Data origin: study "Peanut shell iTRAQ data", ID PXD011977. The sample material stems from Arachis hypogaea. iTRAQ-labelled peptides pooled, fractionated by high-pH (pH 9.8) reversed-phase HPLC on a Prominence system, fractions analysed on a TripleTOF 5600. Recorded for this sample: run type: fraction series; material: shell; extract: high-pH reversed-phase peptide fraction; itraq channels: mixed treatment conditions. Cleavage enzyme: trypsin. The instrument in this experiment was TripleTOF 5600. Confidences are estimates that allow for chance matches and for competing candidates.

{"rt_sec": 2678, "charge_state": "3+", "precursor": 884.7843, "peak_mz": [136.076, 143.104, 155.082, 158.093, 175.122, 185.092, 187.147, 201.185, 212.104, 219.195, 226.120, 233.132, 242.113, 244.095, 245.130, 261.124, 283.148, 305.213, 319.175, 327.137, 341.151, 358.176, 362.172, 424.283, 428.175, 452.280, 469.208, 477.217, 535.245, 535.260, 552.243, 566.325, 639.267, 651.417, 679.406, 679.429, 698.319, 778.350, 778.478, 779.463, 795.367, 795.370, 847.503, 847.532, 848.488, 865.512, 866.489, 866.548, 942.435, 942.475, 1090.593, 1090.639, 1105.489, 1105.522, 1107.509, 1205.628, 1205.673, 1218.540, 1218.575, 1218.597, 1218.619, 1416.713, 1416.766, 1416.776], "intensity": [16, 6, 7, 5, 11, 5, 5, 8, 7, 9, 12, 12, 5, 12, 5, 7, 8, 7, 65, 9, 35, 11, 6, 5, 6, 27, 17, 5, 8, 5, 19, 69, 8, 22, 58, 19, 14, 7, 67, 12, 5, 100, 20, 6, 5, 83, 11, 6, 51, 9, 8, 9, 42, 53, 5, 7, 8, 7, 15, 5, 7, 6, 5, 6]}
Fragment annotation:
175.122 → y1 +R
319.175 → y3 +GS
535.245 → y5 +TD
698.319 → y6 +Y
795.367 → y7 +P
942.435 → y8 +F
1105.489 → y9 +Y
1218.575 → y10 +I
452.280 → b1 +[iTRAQ8plex]-F
566.325 → b2 +N
679.406 → b3 +I
778.478 → b4 +V
865.512 → b5 +S
1090.639 → b8 +PGA
1205.628 → b9 +D
158.093 → y1-NH3
341.151 → y6-NH3++
778.350 → y7-NH3
847.503 → b5-H2O
848.488 → b5-NH3
1416.766 → b11-H2O
424.283 → a1
651.417 → a3
155.082 → int. PG
185.092 → int. SP
226.120 → int. PGA
242.113 → int. SPG
244.095 → int. DQ
245.130 → int. FP
261.124 → int. PY
362.172 → int. PYT
469.208 → int. PGADQ
136.076 → imm Y
305.213 → tag ion
Interpretation: [iTRAQ8plex]-FNIVSPGADQTIYFPYTDGSR 0.99
Monoisotopic mass: 2651.3174 Da | Precursor mass error: +5.1 ppm | Share of listed intensity explained: 66% | Backbone bonds with an ion: 15 of 20 | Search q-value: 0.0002